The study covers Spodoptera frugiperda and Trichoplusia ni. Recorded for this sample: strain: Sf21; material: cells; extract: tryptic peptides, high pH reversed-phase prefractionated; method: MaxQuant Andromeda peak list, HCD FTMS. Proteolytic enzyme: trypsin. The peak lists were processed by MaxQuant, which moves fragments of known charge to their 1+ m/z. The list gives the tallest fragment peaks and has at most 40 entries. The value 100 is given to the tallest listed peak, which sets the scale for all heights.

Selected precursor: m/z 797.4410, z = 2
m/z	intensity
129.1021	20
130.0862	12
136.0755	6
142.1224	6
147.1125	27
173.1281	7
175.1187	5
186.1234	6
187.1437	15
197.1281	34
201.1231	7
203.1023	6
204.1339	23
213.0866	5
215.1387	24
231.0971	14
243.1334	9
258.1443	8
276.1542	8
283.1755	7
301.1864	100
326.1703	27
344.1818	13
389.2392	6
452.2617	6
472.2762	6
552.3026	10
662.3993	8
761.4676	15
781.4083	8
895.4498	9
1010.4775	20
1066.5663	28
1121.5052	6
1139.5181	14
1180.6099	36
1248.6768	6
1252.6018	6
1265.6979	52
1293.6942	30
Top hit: RPPTPLVW[+3.9949]DNLPGK
Estimated confidence: 0.90
Lower-ranked matches: nothing close
Modifications: oxidation to kynurenine on W8 | Calculated mass: 1592.8675 Da | Precursor error: -0.0 ppm | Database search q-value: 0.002 | Neutral mass: 1592.867 Da | Order taken from the database: R1-T4, P5-L6, W8-D9
Ion assignments: {"y1-H2O": 129.1021, "y1-NH3": 130.0862, "y1": 147.1125, "y2-H2O": 186.1234, "y2": 204.1339, "y3-H2O": 283.1755, "y3": 301.1864, "b4": 452.2617, "b6": 662.3993, "b7": 761.4676, "b9": 1066.5663, "b10": 1180.6099, "a11": 1265.6979, "b11": 1293.6942}